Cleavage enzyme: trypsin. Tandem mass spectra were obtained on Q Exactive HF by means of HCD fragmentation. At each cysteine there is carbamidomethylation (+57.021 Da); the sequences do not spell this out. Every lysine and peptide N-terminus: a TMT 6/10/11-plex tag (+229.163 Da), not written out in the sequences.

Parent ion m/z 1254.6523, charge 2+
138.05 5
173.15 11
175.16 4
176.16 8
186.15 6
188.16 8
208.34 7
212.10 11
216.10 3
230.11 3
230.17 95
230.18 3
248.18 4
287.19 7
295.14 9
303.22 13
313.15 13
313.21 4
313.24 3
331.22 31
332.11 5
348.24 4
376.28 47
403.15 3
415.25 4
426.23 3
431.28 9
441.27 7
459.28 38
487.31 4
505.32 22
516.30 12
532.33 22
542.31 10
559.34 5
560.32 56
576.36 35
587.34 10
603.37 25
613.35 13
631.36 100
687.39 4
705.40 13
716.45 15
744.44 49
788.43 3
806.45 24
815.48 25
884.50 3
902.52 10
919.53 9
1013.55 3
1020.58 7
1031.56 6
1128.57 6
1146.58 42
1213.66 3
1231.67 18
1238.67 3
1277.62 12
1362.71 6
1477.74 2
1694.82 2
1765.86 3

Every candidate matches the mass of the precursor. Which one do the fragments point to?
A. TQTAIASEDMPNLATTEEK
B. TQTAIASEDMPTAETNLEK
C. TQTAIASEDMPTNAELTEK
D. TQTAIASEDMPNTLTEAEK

Which one? D, TQTAIASEDMPNTLTEAEK.

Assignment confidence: high
Fragment ions: 376.28 [y1], 505.32 [y2], 576.36 [y3], 705.40 [y4], 806.45 [y5], 919.53 [y6], 1020.58 [y7], 1231.67 [y9], 1362.71 [y10], 1477.74 [y11], 331.22 [b1], 459.28 [b2], 560.32 [b3], 631.36 [b4], 744.44 [b5], 815.48 [b6], 902.52 [b7], 1031.56 [b8], 1146.58 [b9], 1277.62 [b10], 487.31 [y2-H2O], 687.39 [y4-H2O], 788.43 [y5-H2O], 1213.66 [y9-H2O], 441.27 [b2-H2O], 542.31 [b3-H2O], 613.35 [b4-H2O], 884.50 [b7-H2O], 1013.55 [b8-H2O], 1128.57 [b9-H2O], 303.22 [a1], 431.28 [a2], 532.33 [a3], 603.37 [a4], 716.45 [a5], 212.10 [int. PN], 216.10 [int. NT], 230.11 [int. QT], 295.14 [int. PNT-H2O], 313.15 [int. PNT], 332.11 [int. SED], 403.15 [int. ASED], 426.23 [int. PNTL], 230.17 [intact tag]